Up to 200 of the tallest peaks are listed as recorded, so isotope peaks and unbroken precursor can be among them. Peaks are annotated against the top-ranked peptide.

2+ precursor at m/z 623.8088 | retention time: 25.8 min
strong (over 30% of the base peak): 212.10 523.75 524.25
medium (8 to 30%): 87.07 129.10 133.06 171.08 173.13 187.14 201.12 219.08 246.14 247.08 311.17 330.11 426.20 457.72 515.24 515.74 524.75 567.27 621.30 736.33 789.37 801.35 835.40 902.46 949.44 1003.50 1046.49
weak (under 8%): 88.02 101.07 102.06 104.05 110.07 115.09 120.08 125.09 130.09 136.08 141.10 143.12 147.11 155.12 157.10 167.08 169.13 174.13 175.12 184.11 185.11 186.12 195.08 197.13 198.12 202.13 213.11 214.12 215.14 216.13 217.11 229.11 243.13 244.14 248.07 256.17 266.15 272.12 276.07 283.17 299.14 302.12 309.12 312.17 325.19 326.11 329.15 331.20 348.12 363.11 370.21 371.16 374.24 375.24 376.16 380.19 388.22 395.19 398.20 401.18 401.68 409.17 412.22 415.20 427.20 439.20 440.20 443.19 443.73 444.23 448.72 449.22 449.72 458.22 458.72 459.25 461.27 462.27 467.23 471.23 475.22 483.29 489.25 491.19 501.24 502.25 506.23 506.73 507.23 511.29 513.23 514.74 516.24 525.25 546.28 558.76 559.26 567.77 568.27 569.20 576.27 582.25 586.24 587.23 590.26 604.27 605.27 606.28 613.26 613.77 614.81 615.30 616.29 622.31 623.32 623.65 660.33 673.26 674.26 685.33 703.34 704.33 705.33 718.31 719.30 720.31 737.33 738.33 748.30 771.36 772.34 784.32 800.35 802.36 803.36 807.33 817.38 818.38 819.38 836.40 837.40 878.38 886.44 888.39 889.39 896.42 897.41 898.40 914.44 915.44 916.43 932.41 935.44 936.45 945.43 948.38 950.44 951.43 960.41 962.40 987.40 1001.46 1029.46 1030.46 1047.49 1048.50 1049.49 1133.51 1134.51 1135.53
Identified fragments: y1 = 133.06; a2 = 173.13; a2 13C = 174.13; int PN-CO = 184.11; int NV-CO = 186.12; b2 = 201.12; b2 13C = 202.13; int PN = 212.10; int PN 13C = 213.11; int NV = 214.12; y2 = 246.14; int C[Carbamidomethyl]S = 248.07; int DC[Carbamidomethyl] = 276.07; int SPN = 299.14; int PNV = 311.17; int PNV 13C = 312.17; int NVD = 329.15; y3 = 374.24; y3 13C = 375.24; int C[Carbamidomethyl]SK = 376.16; b4-NH3 = 395.19; int SPNV = 398.20; b4 = 412.22; int PNVD = 426.20; int PNVD 13C = 427.20; y4 = 461.27; y4 13C = 462.27; y8^2 = 475.22; a5 = 483.29; int C[Carbamidomethyl]SKI = 489.25; int DC[Carbamidomethyl]SK = 491.19; b9^2 = 501.24; b5 = 511.29; y9-H2O^2 = 514.74; y9-NH3^2 = 515.24; y9-NH3^2 13C = 515.74; y9-NH3^2 13C2 = 516.24; y9^2 = 523.75; y9^2 13C = 524.25; y9^2 13C2 = 524.75; y9^2 13C3 = 525.25; y10^2 = 567.27; y10^2 13C = 567.77; y10^2 13C2 = 568.27; y5-NH3 = 604.27; y5-NH3 13C = 605.27; parent-NH3^2 = 615.30; y5 = 621.30; y5 13C = 622.31; y5 13C2 = 623.32; int PNVDC[Carbamidomethyl]S = 673.26; int PNVDC[Carbamidomethyl]S 13C = 674.26; y6-NH3 = 719.30; y6-NH3 13C = 720.31; y6 = 736.33; y6 13C = 737.33; y6 13C2 = 738.33; y7-H2O = 817.38; y7-NH3 = 818.38; y7-NH3 13C = 819.38; y7 = 835.40; y7 13C = 836.40; y8-NH3 = 932.41; y8 = 949.44; y8 13C = 950.44; b9 = 1001.46; y9-NH3 = 1029.46; y9-NH3 13C = 1030.46; y9 = 1046.49; y9 13C = 1047.49; y9 13C2 = 1048.50
Likeliest peptide: ISPNVDC[Carbamidomethyl]SKIN (99%)
Modified residues: carbamidomethylation on C7
Calculated monoisotopic mass: 1245.6023 Da
Precursor error: +0.6 ppm
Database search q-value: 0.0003
Precursor neutral mass: 1245.603 Da
Residues the ladder does not order: none

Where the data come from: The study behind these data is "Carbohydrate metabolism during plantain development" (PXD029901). The sample is from Musa AAB Group. Experimental condition: material: fruit pulp; extract: phenol extraction, ammonium acetate precipitation, tryptic digest. The digestion used trypsin. Run on Q Exactive.